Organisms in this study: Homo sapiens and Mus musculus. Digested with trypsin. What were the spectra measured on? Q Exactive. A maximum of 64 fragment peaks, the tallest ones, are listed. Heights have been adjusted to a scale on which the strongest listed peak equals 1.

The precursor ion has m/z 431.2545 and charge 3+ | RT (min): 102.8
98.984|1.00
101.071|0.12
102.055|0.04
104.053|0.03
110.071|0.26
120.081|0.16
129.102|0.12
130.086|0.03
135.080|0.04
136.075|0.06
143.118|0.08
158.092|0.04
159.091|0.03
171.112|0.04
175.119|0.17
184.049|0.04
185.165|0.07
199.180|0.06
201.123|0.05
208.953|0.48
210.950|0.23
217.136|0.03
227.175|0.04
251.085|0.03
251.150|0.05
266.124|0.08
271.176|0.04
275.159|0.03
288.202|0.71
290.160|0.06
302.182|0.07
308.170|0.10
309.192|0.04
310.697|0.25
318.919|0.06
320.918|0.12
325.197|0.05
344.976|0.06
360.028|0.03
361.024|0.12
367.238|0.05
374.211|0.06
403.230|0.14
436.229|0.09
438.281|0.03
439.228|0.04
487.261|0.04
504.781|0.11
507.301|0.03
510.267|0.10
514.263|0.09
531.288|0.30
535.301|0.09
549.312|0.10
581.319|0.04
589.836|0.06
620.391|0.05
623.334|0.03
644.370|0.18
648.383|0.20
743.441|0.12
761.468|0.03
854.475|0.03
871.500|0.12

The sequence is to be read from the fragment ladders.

The precursor sits at m/z 431.2545 with charge 3+, so the neutral mass is 1290.742 Da.

y ladder, starting at 19.018 for water plus a proton, read from the C-terminus:
y1 175.119: +156.101 = R
y2 288.202: +113.083 = L/I
y3 403.230: +115.028 = D
y4 531.288: +128.058 = Q
y5 644.370: +113.082 = L/I
y6 743.441: +99.071 = V
y7 871.500: +128.059 = Q
Gap from the last y ion to MH+: 420.25 = a gap, not read here

b ladder, read from the N-terminal end, beginning with a proton (1.007):
b2 171.112: +170.105 = a gap that may be A + V, or G + L/I (this step gives no order)
b? 549.312: +378.200 = a gap, not read here
b? 648.383: +99.071 = V
b? 761.468: +113.085 = L/I

Given the precursor mass, the b ion at 171.112 and the y ion at 871.500 break bonds that are 250.14 apart: a gap that may be H + L/I (this step gives no order)

Partial sequence: {170.105}{250.14}QVLQDLR. Each L may be isoleucine.

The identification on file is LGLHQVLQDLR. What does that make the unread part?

LG weighs 170.106, for the gap of 170.105.
LH weighs 250.143, for the gap of 250.14.
Its calculated mass is 1290.741 Da, and the precursor gives 1290.742.

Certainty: near certain, 99%
Explained peaks:
ion	m/z
y2	288.202
y4	531.288
H immonium	110.071
b6	648.383
y5	644.370
y1	175.119
y3	403.230
y7	871.500
Q immonium	101.071
y6	743.441
y8^2+	504.781
b5	549.312
int(GLH)	308.170
int(GLHQ)	436.229
y4-NH3	514.263
a2	143.118
y10^2+	589.836
b2	171.112
y2-NH3	271.176
y10-NH3^2+	581.319
y1-NH3	158.092
b7	761.468
b5^2+	275.159
y7-NH3	854.475